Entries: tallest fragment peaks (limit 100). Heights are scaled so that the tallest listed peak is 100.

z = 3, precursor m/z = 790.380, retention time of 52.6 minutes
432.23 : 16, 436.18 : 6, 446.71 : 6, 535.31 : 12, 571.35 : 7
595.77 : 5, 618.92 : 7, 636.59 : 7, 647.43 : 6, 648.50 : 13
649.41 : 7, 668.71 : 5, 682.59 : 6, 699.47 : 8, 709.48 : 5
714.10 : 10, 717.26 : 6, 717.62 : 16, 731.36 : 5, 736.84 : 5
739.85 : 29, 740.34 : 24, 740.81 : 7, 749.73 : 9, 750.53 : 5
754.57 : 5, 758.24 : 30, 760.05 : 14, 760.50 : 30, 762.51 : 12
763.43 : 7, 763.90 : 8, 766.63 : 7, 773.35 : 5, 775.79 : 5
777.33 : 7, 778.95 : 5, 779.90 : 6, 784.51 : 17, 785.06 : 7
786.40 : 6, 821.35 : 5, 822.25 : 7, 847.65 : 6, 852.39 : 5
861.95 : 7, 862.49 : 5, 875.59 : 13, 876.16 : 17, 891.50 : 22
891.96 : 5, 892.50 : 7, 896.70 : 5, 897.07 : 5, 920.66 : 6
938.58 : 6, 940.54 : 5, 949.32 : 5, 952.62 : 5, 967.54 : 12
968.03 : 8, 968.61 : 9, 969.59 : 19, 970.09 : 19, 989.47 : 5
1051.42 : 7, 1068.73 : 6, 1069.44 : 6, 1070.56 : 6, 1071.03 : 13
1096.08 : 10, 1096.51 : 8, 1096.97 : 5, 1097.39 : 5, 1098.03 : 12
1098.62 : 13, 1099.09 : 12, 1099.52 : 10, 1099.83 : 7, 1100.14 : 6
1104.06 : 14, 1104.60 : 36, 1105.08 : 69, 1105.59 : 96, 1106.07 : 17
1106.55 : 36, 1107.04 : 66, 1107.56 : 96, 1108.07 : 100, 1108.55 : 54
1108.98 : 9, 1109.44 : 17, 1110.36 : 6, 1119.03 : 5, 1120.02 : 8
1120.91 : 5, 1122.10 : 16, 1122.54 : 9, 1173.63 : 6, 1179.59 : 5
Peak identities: {"y(3)": 432.23, "y(7)": 989.47, "y(12)++": 739.85, "y(16)++": 967.54, "b(1)": 436.18, "b(2)": 535.31, "b(3)": 648.50, "b(4)": 762.51, "b(6)": 1051.42, "b(7)": 1179.59, "b(14)++": 969.59, "b(16)++": 1098.03, "b(5) or b(13)++": 891.50, "parent-H2O+++": 784.51, "b(3) isotope": 649.41, "b(4) isotope": 763.43}
Leading candidate: [TMTpro]-MVLNEC[Carbamidomethyl]QGGSC[Carbamidomethyl]IQRPC[Carbamidomethyl]R
Estimated confidence: probable
Theoretical neutral mass: 2368.1193 Da | Intensity explained: 14% | Backbone bonds with an ion: 10 of 16 | Order not fixed by the main ion series: G8-S10, C11-R14, P15-C16

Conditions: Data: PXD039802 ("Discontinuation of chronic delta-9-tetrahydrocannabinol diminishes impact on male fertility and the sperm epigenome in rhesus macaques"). The sample was sourced from Macaca mulatta. Sample details: run type: fraction series; material: seminal fluid; mixed conditions: pre-THC, moderate THC, heavy THC and post-discontinuation samples plus pooled reference. Proteolytic enzyme: trypsin. These spectra were measured on Orbitrap Fusion. Expect fragment mass errors of up to 0.5 m/z.